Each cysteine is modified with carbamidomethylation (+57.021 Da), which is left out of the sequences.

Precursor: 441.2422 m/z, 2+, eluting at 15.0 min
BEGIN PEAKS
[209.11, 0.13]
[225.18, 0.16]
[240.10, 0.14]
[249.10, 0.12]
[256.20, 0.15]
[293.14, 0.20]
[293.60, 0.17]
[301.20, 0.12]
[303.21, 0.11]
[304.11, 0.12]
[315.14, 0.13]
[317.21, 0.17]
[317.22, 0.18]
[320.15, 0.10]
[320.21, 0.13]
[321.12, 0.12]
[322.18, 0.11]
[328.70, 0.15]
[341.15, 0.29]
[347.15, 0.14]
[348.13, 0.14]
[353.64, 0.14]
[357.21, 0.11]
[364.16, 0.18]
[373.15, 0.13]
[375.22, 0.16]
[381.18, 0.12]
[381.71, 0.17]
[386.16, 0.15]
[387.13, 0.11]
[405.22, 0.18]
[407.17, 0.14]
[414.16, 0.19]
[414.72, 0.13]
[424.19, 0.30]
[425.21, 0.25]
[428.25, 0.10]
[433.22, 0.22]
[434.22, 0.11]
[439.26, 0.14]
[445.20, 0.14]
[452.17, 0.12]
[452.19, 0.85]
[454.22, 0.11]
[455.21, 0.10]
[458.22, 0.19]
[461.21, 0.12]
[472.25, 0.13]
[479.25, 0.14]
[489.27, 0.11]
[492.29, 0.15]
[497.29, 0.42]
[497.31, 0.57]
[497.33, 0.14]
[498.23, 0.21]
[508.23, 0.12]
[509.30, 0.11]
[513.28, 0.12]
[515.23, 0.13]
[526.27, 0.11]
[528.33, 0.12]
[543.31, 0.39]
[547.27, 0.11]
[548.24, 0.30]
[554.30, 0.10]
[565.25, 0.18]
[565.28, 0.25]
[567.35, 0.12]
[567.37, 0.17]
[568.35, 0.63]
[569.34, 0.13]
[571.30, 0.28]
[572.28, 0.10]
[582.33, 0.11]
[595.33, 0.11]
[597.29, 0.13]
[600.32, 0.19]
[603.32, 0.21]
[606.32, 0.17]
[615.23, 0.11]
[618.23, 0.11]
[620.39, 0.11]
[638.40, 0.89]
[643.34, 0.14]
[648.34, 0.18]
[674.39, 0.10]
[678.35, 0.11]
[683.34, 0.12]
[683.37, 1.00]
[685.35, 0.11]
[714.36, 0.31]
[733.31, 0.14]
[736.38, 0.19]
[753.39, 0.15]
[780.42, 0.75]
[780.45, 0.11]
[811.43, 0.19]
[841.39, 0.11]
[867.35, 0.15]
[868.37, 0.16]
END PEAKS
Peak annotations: 638.40 y6; 452.19 b4; 548.24 b5-17; 565.28 b5; 317.22 y3; 567.37 y5; 375.22 y7-17^2; 678.35 b6; 547.27 b5-18
Top hit: DQAHILGK
P(correct): 0.75
Probably co-isolated: TPDAPPGVK/2 at m/z 441.24, with 497.31 y5; 568.35 y6; 683.37 y7; 780.42 y8

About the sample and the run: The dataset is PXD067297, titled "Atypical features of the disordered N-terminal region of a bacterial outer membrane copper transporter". Organism: Caulobacter vibrioides NA1000. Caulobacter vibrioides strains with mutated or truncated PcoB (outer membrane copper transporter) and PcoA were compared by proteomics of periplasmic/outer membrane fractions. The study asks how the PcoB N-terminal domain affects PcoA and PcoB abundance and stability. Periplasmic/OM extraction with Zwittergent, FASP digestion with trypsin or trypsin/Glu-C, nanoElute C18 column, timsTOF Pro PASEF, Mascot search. Sample conditions: strain: NA1000; medium: PYE. Digested with trypsin. Spectra were acquired on timsTOF Pro.